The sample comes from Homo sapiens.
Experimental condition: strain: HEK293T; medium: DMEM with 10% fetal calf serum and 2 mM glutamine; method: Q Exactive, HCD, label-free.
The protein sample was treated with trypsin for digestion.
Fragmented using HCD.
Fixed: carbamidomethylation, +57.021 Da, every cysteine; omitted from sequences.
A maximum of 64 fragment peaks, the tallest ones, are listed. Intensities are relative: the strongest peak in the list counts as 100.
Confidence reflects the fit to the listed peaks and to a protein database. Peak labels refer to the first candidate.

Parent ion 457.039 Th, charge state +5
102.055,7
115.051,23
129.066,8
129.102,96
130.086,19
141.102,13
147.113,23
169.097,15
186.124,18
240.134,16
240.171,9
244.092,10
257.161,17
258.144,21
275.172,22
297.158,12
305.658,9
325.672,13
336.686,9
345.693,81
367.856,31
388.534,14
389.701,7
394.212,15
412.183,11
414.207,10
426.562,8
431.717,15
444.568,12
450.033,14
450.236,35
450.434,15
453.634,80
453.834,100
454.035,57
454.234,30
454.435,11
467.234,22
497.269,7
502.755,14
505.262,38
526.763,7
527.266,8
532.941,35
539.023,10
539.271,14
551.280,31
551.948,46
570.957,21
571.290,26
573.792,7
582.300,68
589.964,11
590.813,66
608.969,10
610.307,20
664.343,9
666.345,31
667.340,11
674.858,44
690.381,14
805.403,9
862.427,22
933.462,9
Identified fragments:
y1 +K: 147.113
y2 +Q: 275.172
y4 +TE: 505.262
y6 +GK: 690.381
y6²⁺: 345.693
y7 +D: 805.403
y8 +G: 862.427
y8²⁺: 431.717
y9 +A: 933.462
y9²⁺: 467.234
y10²⁺ +A: 502.755
y11²⁺ +P: 551.280
y11³⁺: 367.856
y17³⁺: 532.941
y18³⁺ +G: 551.948
y19³⁺ +G: 570.957
y20³⁺ +G: 589.964
y21³⁺ +G: 608.969
b2²⁺ +KK: 129.102
b14²⁺: 590.813
b14³⁺: 394.212
b15³⁺ +P: 426.562
b16²⁺ +A: 674.858
b16³⁺: 450.236
y1-NH3: 130.086
y2-H2O: 257.161
y2-NH3: 258.144
y6-H2O²⁺: 336.686
b2-NH3: 240.171
b5-NH3: 497.269
b14-NH3²⁺: 582.300
b16-NH3²⁺: 666.345
p-NH3⁵⁺: 453.634
int(GG): 115.051
int(GA): 129.066
int(AP-CO): 141.102
int(AP): 169.097
int(GK): 186.124
int(APA): 240.134
int(EGG): 244.092
int(GAPA): 297.158
int(PAAGD): 412.183
immonium E: 102.055
p-NH3⁵⁺ isotope: 453.834
p-NH3⁵⁺ 2nd isotope: 454.035
p-NH3⁵⁺ 3rd isotope: 454.234
y19³⁺ isotope: 571.290
Matches:
- KKAEGGGGGGRPGAPAAGDGKTEQK	99%
Explained intensity: 87%
Order not fixed by the main ion series: A3-E4, G9-A14, G20-K21, T22-E23